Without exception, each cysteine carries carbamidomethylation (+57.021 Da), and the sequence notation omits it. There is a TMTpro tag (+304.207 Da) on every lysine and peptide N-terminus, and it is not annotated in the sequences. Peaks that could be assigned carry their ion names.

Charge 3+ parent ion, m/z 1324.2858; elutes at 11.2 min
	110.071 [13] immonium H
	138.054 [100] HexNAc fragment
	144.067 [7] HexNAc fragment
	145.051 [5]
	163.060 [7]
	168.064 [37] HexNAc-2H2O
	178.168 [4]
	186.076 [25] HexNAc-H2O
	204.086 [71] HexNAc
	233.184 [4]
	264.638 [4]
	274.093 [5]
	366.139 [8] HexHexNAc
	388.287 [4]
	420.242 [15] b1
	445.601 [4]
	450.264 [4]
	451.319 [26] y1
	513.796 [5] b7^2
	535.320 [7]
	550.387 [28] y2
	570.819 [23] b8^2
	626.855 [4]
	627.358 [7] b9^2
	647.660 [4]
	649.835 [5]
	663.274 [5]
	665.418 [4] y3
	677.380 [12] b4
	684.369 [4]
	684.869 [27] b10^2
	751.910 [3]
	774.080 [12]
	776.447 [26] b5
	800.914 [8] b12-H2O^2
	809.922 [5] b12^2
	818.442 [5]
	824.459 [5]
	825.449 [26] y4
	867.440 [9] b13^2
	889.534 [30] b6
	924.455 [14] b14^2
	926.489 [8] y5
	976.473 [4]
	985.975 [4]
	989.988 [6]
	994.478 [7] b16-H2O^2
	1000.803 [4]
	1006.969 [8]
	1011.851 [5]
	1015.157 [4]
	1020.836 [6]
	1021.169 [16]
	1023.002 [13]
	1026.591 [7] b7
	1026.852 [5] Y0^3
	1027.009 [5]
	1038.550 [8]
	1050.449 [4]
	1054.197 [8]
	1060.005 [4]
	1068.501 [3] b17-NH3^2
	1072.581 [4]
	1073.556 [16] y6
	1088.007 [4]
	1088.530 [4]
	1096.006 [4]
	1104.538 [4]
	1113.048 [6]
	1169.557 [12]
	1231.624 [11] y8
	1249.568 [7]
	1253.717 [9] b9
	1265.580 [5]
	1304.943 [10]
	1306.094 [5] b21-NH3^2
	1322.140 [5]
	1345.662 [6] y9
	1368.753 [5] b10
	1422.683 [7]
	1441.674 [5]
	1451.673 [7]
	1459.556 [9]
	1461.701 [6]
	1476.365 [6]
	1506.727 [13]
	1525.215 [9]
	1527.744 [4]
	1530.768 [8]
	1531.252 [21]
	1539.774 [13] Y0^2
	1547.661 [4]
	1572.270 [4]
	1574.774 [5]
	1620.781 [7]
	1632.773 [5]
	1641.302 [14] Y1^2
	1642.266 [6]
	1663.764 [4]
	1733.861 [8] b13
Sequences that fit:
1. DGSIVIHNLDYSDN(HexNAc2Hex3)GTFTCDVK | 0.90
Elemental formula: C155[13C]14H266N32[15N]4O70S
Calculated mass: 3969.8433 Da
Precursor mass error: -2.0 ppm
Explained intensity: 62%
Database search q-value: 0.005
Taxon: Homo sapiens
Stretches of unproven order: G2-I4, Y11-S12, G15-T16

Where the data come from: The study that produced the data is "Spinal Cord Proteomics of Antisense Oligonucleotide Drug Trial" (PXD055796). Taxonomy: Homo sapiens. Experimental condition: run type: fraction series; material: spinal cord tissue; extract: high-pH reversed-phase peptide fraction; fraction: 57. Peptides were produced with trypsin as the protease. Peptides were fragmented with HCD and the spectra were recorded on Orbitrap Astral.